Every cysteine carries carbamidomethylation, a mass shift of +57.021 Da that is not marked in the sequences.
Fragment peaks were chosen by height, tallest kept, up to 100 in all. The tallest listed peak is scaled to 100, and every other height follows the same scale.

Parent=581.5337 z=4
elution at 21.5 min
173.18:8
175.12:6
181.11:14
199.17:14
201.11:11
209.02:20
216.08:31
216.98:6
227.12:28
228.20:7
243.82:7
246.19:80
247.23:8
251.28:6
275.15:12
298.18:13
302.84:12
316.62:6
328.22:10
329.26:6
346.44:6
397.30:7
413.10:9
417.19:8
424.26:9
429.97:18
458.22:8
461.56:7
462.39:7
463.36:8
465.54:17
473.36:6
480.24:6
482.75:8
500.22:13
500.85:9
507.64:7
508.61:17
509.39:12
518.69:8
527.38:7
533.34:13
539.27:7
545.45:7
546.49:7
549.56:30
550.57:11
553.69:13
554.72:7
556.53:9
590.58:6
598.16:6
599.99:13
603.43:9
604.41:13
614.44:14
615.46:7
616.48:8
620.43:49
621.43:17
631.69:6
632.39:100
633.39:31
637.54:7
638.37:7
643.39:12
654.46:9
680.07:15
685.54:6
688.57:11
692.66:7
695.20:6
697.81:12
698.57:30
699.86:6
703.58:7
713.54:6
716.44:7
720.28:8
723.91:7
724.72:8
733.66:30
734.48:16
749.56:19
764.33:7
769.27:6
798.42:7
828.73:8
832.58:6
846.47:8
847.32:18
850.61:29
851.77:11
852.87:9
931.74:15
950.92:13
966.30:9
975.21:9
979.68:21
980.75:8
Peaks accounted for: 246.19 y2 +VK, 549.56 y5 +SSE, 620.43 y6 +A, 749.56 y7 +E, 850.61 y8 +T, 979.68 y9 +E, 598.16 y11^2 +SK, 654.46 y12^2 +L, 733.66 y14^2 +AS, 950.92 y18^2, 680.07 y19^3 +H, 216.08 b2 +SQ, 424.26 b4 +AH, 632.39 b6 +HA, 429.97 b8^2 +PE, 465.54 b9^2 +A, 931.74 b18^2, 975.21 b19^2 +S, 603.43 y6-17, 832.58 y8-18, 199.17 b2-17, 614.44 b6-18, 556.53 b11-18^2, 966.30 b19-18^2, 550.57 y5+i, 621.43 y6+i, 633.39 b6+i, 851.77 y8+i, 980.75 y9+i
Best match: SQAHHAPEASLSKETEASSEVK
Confidence: 99%
Chemical formula: C96H155N29O38; Mass error: -1.3 ppm; Backbone bonds with an ion: 16 of 21; Order not fixed by the main ion series: S1-Q2, H5-A6, P7-E8, S12-K13, V21-K22

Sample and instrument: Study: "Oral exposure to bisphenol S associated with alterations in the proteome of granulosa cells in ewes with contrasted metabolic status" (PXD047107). Organism: Ovis aries. Sample details: strain: Ile-de-France; material: granulosa cells from preovulatory follicles; fraction: gel band 3. enzyme=trypsin. Measured on LTQ Orbitrap Velos. Fragment masses are of low resolution, good to about 0.5 m/z.